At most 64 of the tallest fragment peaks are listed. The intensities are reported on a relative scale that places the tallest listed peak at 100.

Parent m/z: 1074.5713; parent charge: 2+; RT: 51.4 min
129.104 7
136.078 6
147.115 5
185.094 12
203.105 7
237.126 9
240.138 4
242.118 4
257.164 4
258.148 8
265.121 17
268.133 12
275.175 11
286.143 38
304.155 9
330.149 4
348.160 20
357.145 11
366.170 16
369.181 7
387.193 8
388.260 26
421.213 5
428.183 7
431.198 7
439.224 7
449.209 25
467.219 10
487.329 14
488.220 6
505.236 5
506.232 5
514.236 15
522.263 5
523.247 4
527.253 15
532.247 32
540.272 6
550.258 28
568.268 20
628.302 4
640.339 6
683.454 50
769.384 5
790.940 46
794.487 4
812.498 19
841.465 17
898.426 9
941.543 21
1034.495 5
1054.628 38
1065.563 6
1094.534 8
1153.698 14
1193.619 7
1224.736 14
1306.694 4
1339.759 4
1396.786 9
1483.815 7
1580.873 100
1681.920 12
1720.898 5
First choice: TTTYTPSGDAVLEEPVVLQK
Estimated confidence: 0.99
Runners-up: n/a
Modifications: none
Theoretical neutral mass: 2147.0998 Da
Share of listed intensity explained: 80%
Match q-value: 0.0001
Observed mass: 2147.128 Da
Fragment annotation: 1580.873 = y15, 683.454 = y6, 790.940 = y15++, 1054.628 = y9, 286.143 = b3-H2O, 550.258 = b5-H2O, 388.260 = y3, 449.209 = b4-H2O, 941.543 = y8, 348.160 = TTY-H2O internal, 568.268 = b5, 812.498 = y7, 265.121 = TY internal, 841.465 = y16++, 366.170 = TTY internal, 527.253 = PSGDAV internal, 1153.698 = y10, 487.329 = y4, 1224.736 = y11, 1681.920 = y16, 185.094 = b2-H2O, 275.175 = y2, 357.145 = PSGD internal, 467.219 = b4, 1396.786 = y13, 304.155 = b3, 237.126 = TY-CO internal, 258.148 = y2-NH3, 203.105 = b2, 1483.815 = y14, 129.104 = y1-H2O, 428.183 = PSGDA internal, 439.224 = a4, 136.078 = imm(Y), 1065.563 = prec-H2O++, 540.272 = a5, 147.115 = y1, 1339.759 = y12, 257.164 = y2-H2O, 794.487 = y7-H2O, 242.118 = PSG internal

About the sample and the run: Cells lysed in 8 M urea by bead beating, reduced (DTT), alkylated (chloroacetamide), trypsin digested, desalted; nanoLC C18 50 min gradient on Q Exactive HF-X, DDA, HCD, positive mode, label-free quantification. Recorded for this sample: material: bacterial cells; medium: meat simulation medium; time: exponential growth phase. Proteins were proteolysed with trypsin. Instrument: Q Exactive HF-X, HCD.